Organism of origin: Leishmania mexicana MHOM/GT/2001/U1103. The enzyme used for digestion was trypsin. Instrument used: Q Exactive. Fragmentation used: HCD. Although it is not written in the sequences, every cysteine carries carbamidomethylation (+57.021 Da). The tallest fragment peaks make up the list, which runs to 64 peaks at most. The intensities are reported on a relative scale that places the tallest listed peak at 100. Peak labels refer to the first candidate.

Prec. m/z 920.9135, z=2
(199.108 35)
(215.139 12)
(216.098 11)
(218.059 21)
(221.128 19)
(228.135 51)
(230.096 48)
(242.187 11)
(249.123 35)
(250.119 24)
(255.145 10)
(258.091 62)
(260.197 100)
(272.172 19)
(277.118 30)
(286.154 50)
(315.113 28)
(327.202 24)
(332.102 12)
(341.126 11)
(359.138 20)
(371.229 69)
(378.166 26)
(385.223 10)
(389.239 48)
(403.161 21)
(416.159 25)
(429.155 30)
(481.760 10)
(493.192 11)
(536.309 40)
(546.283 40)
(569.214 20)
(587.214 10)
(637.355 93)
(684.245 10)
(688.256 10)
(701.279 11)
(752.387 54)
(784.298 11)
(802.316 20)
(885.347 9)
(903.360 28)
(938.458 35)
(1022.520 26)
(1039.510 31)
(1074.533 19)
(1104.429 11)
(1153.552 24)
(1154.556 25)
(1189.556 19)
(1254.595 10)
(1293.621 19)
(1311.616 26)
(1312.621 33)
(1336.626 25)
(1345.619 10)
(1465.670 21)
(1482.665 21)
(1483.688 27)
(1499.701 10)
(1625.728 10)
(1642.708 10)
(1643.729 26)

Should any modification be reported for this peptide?
None to report.

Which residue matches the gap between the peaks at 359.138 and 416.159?
The gap is 57.021, which matches glycine (G), residue mass 57.021.

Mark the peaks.
y2 = 260.197; y3 = 389.239; y4 = 536.309; y5 = 637.355; y6 = 752.387; y7 = 938.458; y8 = 1039.510; y9 = 1153.552; y10 = 1254.595; y11 = 1311.616; y13 = 1482.665; y14 = 1642.708; b2 = 199.108; b3 = 359.138; b4 = 416.159; b8 = 802.316; b9 = 903.360; y2-H2O = 242.187; y3-H2O = 371.229; y11-H2O = 1293.621; y13-NH3 = 1465.670; b3-H2O = 341.126; b6-H2O = 569.214; b8-H2O = 784.298; b9-H2O = 885.347; int. TN = 216.098; int. CG = 218.059; int. TF-CO = 221.128; int. PC-CO = 230.096; int. TF = 249.123; int. PC = 258.091; int. FE = 277.118; int. PCG = 315.113; int. CGN = 332.102; int. TFE = 378.166; int. TWD = 403.161; int. PCGN = 429.155; int. DTFE = 493.192; y9 M+1 = 1154.556; y11 M+1 = 1312.621

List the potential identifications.
TPCGNGTNTWDTFELK (confidence 99%)